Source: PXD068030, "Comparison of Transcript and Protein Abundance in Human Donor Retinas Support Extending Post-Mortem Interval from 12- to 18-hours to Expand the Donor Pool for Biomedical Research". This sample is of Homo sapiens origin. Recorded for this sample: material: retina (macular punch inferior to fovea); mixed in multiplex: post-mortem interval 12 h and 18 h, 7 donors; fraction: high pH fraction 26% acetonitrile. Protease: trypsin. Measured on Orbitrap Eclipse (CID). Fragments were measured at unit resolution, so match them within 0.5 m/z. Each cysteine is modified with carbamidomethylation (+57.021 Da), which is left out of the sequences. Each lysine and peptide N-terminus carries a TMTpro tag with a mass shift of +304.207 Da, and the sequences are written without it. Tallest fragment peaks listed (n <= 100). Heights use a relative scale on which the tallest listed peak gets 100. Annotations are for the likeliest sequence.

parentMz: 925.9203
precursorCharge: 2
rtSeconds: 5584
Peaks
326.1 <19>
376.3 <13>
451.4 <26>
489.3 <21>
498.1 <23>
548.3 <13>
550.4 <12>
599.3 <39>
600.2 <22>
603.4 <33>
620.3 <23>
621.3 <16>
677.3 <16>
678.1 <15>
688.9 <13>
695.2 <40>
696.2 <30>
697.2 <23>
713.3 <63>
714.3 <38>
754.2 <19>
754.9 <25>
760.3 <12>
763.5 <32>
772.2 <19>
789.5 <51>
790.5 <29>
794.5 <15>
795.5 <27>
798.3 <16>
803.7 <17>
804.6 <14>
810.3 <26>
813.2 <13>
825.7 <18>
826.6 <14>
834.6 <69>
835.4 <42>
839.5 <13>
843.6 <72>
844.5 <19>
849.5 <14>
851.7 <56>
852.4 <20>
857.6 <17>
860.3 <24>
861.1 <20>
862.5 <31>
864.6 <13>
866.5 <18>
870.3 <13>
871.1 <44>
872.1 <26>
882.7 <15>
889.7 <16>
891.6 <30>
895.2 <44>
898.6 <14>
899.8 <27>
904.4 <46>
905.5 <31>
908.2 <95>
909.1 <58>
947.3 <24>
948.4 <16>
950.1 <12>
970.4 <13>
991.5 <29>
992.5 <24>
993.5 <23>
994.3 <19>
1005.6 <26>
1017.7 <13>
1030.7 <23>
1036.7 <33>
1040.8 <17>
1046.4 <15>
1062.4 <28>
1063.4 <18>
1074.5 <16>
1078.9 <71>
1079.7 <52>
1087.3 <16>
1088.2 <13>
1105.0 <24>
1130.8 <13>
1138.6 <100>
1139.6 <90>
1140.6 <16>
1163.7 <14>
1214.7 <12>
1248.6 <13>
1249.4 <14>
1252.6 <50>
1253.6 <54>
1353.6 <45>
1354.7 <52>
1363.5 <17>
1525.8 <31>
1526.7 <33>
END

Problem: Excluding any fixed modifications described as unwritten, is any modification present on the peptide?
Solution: Nope.

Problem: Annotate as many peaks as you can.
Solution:
mz,ion
326.1,y2 +CF
498.1,y4 +GD
599.3,y5 +T
713.3,y6 +N
860.3,y7 +F
947.3,y8 +S
1062.4,y9 +D
376.3,b1 +A
489.3,b2 +L
603.4,b3 +N
789.5,b4 +W
904.4,b5 +D
991.5,b6 +S
1138.6,b7 +F
1252.6,b8 +N
1353.6,b9 +T
1525.8,b11 +GD
714.3,y6 isotope
790.5,b4 isotope
905.5,b5 isotope
948.4,y8 isotope
1063.4,y9 isotope
1139.6,b7 isotope
1526.7,b11 isotope

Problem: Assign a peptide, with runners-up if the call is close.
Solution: ALNWDSFNTGDCF (confidence 99%)

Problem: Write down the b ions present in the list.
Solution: b1, b2, b3, b4, b5, b6, b7, b8, b9 and b11.